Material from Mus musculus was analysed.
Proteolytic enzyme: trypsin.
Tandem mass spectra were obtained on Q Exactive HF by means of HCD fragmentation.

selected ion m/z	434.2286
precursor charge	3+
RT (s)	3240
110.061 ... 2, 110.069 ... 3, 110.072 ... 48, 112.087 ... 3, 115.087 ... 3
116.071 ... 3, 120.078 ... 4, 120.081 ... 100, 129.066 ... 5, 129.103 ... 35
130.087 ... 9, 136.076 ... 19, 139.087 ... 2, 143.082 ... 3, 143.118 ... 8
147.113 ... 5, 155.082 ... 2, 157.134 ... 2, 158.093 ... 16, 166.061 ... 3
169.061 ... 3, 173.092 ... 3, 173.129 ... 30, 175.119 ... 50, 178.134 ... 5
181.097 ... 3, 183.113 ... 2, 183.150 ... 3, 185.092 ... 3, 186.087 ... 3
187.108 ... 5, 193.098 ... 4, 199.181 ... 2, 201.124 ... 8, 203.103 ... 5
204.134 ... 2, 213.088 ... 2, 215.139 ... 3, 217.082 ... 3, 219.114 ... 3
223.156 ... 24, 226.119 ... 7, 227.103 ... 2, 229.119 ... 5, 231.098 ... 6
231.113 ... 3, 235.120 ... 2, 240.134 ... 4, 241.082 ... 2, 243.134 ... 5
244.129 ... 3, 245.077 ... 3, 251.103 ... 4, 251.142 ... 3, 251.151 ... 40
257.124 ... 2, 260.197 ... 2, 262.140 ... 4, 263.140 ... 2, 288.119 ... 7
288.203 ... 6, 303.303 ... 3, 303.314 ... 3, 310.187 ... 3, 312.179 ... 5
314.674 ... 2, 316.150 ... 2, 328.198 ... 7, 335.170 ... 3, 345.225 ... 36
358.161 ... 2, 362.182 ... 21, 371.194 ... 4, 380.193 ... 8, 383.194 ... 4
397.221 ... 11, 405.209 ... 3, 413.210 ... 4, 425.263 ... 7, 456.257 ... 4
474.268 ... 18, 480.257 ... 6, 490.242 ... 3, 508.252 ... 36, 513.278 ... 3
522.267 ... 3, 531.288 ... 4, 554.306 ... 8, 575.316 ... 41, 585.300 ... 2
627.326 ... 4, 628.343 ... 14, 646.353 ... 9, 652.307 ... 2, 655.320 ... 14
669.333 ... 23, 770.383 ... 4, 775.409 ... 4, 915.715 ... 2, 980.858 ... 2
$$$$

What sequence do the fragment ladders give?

Precursor at m/z 434.2286 and 3+, hence neutral mass 1299.664 Da.

y ions in order from the C-terminus, measured from water plus a proton (19.018):
y1 175.119: +156.101 = R
y2 288.203: +113.084 = L/I
y3 345.225: +57.022 = G
y4 474.268: +129.043 = E
y5 575.316: +101.048 = T
y6 646.353: +71.037 = A
The last y ion falls 654.32 short of MH+, which corresponds to a gap of unknown composition

Stepping through the b ions from the N-terminus, beginning from a proton (1.007):
b2 251.151: +250.144 = a mass that would fit H + L/I
b3 380.193: +129.042 = E
b4 508.252: +128.059 = Q
b5 655.320: +147.068 = F

Combined: {250.144}EQFATEGLR. These steps give only the mass of each gap. L stands for leucine or isoleucine, which have the same mass.

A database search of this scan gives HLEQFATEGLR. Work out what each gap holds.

- HL: calculated 250.143, observed 250.144
Peptide mass: 1299.657 Da (calculated).

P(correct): 99%
Marked peaks: 120.081 -> immonium F | 175.119 -> y1 | 110.072 -> immonium H | 575.316 -> y5 | 251.151 -> b2 | 508.252 -> b4 | 345.225 -> y3 | 223.156 -> a2 | 362.182 -> b3-H2O | 474.268 -> y4 | 158.093 -> y1-NH3 | 655.320 -> b5 | 628.343 -> y6-H2O | 646.353 -> y6 | 380.193 -> b3 | 288.119 -> internal-TEG | 328.198 -> y3-NH3 | 480.257 -> a4 | 288.203 -> y2 | 231.098 -> internal-TE | 243.134 -> internal-LE | 203.103 -> internal-TE-CO | 456.257 -> y4-H2O | 775.409 -> y7-H2O | 627.326 -> a5 | 371.194 -> internal-LEQ | 112.087 -> immonium R-NH3 | 490.242 -> b4-H2O | 215.139 -> internal-LE-CO | 173.092 -> internal-AT | 219.114 -> internal-FA | 213.088 -> internal-TE-H2O | 155.082 -> internal-AT-H2O | 314.674 -> y6-H2O^2